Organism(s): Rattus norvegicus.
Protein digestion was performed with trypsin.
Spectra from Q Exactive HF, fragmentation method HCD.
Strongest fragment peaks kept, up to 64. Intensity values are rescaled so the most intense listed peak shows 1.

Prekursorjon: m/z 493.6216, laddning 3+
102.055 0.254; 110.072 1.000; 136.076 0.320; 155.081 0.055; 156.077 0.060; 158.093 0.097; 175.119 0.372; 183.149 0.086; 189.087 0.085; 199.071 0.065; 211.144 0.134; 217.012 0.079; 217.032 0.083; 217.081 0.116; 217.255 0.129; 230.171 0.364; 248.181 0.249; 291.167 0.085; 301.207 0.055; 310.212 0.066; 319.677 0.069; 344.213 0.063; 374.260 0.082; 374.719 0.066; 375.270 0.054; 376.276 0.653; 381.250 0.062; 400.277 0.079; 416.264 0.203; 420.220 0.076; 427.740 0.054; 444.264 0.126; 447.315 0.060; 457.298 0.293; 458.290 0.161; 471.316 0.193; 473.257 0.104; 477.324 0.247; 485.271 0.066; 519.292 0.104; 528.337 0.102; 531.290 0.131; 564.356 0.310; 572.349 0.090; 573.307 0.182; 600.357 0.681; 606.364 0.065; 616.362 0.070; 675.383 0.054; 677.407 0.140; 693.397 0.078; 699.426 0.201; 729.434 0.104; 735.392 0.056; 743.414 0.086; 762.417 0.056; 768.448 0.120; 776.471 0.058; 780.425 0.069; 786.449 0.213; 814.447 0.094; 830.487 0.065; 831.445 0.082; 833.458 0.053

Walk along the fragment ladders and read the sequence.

The neutral mass is 1477.843 Da for the 3+ precursor at m/z 493.6216.

y fragments, read from the C-terminus, starting with one water and one proton (19.018):
y1 376.276: +357.258 = K(+229.16)
y2 477.324: +101.048 = T
y3 564.356: +87.032 = S
y4 693.397: +129.041 = E
y5 780.425: +87.028 = S
MH+ exceeds the last y ion by 698.43, corresponding to an unread stretch

We read the b series from the N-terminus, starting from a proton (1.007):
b1 301.207: +300.200 = A with the terminal +229.16
b2 400.277: +99.070 = V
b3 471.316: +71.039 = A
b4 600.357: +129.041 = E
b5 699.426: +99.069 = V
b6 786.449: +87.023 = S

The match is the peptide [+229.1629]-AVAEVSESTK[+229.1629]. Its calculated mass is 1477.839 Da.

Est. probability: 0.99
Fragment assignments: 376.276 y(1), 477.324 y(2), 564.356 y(3), 693.397 y(4), 780.425 y(5), 301.207 b(1), 400.277 b(2), 471.316 b(3), 600.357 b(4), 699.426 b(5), 786.449 b(6), 675.383 y(4)-H2O, 762.417 y(5)-H2O, 531.290 y(8)-H2O 2+, 768.448 b(6)-H2O, 102.055 imm. E, 230.171 tag ion